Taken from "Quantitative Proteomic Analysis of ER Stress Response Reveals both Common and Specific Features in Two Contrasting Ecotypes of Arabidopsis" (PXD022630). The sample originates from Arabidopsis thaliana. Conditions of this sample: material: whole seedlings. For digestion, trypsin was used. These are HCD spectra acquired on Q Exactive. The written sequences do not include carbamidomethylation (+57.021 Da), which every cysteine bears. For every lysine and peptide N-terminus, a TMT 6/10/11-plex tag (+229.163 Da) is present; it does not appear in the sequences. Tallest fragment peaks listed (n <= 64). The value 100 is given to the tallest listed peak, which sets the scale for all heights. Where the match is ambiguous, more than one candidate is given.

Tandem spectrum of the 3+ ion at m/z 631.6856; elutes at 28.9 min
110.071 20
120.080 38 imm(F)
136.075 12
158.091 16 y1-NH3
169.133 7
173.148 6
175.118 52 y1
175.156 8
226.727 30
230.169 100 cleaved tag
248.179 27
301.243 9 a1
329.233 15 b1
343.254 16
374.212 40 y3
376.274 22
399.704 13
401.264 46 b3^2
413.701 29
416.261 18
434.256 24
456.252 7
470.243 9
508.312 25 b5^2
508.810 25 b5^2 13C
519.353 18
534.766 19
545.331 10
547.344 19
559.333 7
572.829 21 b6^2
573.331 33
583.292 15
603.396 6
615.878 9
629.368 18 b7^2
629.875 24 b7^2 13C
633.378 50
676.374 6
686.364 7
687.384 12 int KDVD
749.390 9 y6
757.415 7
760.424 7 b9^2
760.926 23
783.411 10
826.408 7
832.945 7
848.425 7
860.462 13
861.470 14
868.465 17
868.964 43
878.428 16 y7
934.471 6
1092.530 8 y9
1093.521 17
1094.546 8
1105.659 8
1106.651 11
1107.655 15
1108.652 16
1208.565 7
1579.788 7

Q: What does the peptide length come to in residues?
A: The peptide is 12 residues long.

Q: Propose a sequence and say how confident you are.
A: VKDVDELFDQAR (prob. 0.99)

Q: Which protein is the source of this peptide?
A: Plant UBX domain-containing protein 5 (PUX5, Q7Y175), residues 176 to 187; number of other genes with the same peptide: 2.

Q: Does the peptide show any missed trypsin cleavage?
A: 1, after K2.

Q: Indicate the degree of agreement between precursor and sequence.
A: m/z (calc) = 631.6876; error = -3.1 ppm.

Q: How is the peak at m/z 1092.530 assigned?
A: That's y9 at m/z 1092.530, in other words the last 9 residues (VDELFDQAR), charge 1+.